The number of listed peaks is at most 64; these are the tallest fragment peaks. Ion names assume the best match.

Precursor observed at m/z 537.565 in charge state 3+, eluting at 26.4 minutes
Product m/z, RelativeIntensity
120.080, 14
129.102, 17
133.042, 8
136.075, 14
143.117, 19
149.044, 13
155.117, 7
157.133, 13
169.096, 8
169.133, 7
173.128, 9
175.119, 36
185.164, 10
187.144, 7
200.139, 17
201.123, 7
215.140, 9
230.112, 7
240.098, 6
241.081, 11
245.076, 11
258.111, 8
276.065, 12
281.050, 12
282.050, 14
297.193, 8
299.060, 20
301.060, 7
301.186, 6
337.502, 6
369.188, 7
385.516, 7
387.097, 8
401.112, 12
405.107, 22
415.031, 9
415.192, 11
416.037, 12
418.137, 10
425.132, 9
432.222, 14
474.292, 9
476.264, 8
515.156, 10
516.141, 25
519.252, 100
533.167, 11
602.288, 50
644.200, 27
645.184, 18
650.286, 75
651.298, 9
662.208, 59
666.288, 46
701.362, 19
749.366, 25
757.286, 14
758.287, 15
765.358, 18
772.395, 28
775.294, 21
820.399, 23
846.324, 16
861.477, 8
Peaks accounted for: 519.252: y4, 662.208: b5, 602.288: y5-CH4SO, 666.288: y5, 175.119: y1, 772.395: y7-CH4SO, 644.200: b5-H2O, 516.141: b4-NH3, 405.107: int. EC(+57.02)D, 775.294: b6, 701.362: y6-CH4SO, 645.184: b5-NH3, 765.358: y6, 846.324: b7, 432.222: y3, 757.286: b6-H2O, 276.065: int. C(+57.02)D, 401.112: b3-NH3, 533.167: b4, 245.076: int. DE, 415.192: y3-NH3, 241.081: b2-NH3, 418.137: b3, 515.156: b4-H2O, 387.097: int. EC(+57.02)D-H2O, 258.111: b2, 133.042: C(cam) immonium, 230.112: a2, 240.098: b2-H2O
Candidates: {"QEC(+57.02)DEIAVM(+15.99)SQER": "99%"}
Modified residues: carbamidomethylation on C3 and oxidation on M9
Formula: C62H103N19O27S2
Calculated monoisotopic mass: 1609.6712 Da
Bonds covered: 10 of 12
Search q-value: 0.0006
Protein match: Acetyl-CoA acetyltransferase (HMP0721_1667, E6MHW2)
Protein's organism: Pseudoramibacter alactolyticus
Order not shown by the fragments: Q1-E2, Q11-E12

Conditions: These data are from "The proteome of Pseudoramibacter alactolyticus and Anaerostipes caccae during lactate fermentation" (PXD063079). The study's record names Anaerostipes caccae and Pseudoramibacter alactolyticus. The sample: material: cells; time: mid-exponential phase. Proteins were digested with trypsin. The peptide ions were fragmented by HCD; the mass spectrometer was Q Exactive.